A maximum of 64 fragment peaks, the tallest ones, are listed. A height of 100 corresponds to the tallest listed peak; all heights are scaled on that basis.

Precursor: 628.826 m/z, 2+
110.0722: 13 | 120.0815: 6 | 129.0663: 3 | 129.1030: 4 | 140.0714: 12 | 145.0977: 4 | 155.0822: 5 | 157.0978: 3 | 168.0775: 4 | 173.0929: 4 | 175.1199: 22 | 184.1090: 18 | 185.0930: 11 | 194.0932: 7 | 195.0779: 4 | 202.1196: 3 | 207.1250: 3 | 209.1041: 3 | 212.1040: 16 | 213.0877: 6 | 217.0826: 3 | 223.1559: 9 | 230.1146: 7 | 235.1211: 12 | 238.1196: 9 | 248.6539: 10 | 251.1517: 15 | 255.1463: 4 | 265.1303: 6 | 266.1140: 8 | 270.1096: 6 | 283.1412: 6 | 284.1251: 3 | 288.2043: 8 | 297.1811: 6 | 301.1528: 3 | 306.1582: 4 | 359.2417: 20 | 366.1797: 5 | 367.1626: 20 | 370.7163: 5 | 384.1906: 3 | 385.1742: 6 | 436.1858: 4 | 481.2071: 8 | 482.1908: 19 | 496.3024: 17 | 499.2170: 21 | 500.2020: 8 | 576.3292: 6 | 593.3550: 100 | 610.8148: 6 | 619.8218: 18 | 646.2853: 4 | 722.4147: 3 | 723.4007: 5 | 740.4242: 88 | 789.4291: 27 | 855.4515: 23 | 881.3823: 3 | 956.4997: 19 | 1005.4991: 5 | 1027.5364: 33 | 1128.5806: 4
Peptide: QTATDFPHAIR (confident, 99%)
Modified residues: none
Molecular formula: C55H85N17O17
Share of listed intensity explained: 69%
Bonds covered: 10 of 10
Precursor neutral mass: 1255.637 Da
Residues the ladder does not order: none
Labelled peaks: 175.1199 = y1; 288.2043 = y2; 359.2417 = y3; 496.3024 = y4; 593.3550 = y5; 297.1811 = y5^2; 740.4242 = y6; 370.7163 = y6^2; 855.4515 = y7; 956.4997 = y8; 1027.5364 = y9; 1128.5806 = y10; 230.1146 = b2; 301.1528 = b3; 576.3292 = y5-NH3; 723.4007 = y6-NH3; 212.1040 = b2-H2O; 213.0877 = b2-NH3; 283.1412 = b3-H2O; 284.1251 = b3-NH3; 384.1906 = b4-H2O; 385.1742 = b4-NH3; 499.2170 = b5-H2O; 500.2020 = b5-NH3; 646.2853 = b6-H2O; 881.3823 = b8-NH3; 202.1196 = a2; 619.8218 = precursor-H2O^2; 145.0977 = TA-CO internal; 155.0822 = TA-H2O internal; 173.0929 = TA internal; 207.1250 = PH-CO internal; 209.1041 = HA internal; 217.0826 = TD internal; 235.1211 = PH internal; 306.1582 = PHA internal; 110.0722 = H immonium; 120.0815 = F immonium

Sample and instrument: organism=Homo sapiens. Fragmentation was carried out by HCD.